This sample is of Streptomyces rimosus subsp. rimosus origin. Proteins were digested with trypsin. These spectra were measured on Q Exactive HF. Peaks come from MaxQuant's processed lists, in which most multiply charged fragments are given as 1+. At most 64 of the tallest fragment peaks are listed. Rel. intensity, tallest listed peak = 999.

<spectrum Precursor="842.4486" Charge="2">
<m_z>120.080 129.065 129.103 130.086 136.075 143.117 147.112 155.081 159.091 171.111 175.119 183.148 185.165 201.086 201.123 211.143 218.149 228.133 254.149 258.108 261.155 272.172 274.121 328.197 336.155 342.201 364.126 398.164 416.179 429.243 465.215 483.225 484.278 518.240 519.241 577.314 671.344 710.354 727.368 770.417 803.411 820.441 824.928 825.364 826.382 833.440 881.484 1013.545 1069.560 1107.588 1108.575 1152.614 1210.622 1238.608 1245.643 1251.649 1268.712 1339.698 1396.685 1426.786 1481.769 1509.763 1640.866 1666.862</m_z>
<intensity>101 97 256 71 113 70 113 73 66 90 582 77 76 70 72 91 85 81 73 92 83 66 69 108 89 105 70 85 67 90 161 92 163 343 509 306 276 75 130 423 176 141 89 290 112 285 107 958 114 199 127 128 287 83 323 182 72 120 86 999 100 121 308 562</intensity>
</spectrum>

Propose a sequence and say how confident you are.
GAEASVRPLPEMTGLR
Confidence: secure

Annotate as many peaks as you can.
b2	129.065
int(GL-CO)	143.117
int(GL)	171.111
y1	175.119
int(PL-CO)	183.148
int(AE)	201.086
int(PL)	211.143
b3	258.108
y3-NH3	328.197
b5-H2O	398.164
b5	416.179
y4-NH3	429.243
y5	577.314
b7	671.344
y7	803.411
precursor-H2O++	833.440
b9	881.484
y9	1013.545
b11	1107.588
y10-NH3	1152.614
a12	1210.622
b12	1238.608
y11	1268.712
b14	1396.685
y13	1426.786
a15	1481.769
b15	1509.763

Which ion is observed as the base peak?
mz=1426.786; ion=y13; description=the last 13 residues (ASVRPLPEMTGLR), charge 1+